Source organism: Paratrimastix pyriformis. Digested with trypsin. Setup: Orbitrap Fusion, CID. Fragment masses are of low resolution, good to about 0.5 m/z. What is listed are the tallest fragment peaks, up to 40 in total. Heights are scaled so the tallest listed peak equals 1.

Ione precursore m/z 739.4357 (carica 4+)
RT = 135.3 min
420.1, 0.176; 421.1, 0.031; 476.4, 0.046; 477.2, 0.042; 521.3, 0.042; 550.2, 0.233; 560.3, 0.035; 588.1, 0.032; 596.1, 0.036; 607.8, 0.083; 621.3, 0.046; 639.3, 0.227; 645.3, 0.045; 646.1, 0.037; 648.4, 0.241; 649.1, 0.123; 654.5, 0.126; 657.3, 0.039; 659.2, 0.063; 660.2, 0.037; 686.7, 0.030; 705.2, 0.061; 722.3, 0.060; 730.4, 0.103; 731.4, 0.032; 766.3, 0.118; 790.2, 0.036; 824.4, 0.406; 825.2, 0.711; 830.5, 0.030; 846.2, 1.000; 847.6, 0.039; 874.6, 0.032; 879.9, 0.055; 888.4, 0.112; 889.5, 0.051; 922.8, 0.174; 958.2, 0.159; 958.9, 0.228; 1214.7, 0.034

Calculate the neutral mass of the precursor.
2953.714 Da, from (m/z − 1.00728) × 4.

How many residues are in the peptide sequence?
Its length is 26 residues.

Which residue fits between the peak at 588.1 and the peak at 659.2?
The spacing comes out at 71.1. That corresponds to alanine (A), residue mass 71.0.

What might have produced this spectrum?
#1 [+42.0106]-M[+15.9949]ETPAAAPAAAPAVPAALPALAPIK[+229.1629]K[+229.1629] - 0.99

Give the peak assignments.
420.1: b3
421.1: b3 13C
588.1: b5
639.3: y15 3+
645.3: b14-H2O 2+
648.4: y8 2+
654.5: b14 2+
659.2: b6
686.7: y17 3+
705.2: y9 2+
730.4: b7
731.4: b7 13C
766.3: y20 3+
824.4: y12 2+
830.5: b18 2+
846.2: y23 3+
922.8: y25 3+
958.2: y15 2+

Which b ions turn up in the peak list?
b3, b5, b6, b7, b14 and b18.

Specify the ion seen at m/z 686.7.
The identity of the m/z 686.7 peak is y17 3+: the last 17 residues (AAPAVPAALPALAPIKK), charge 3+.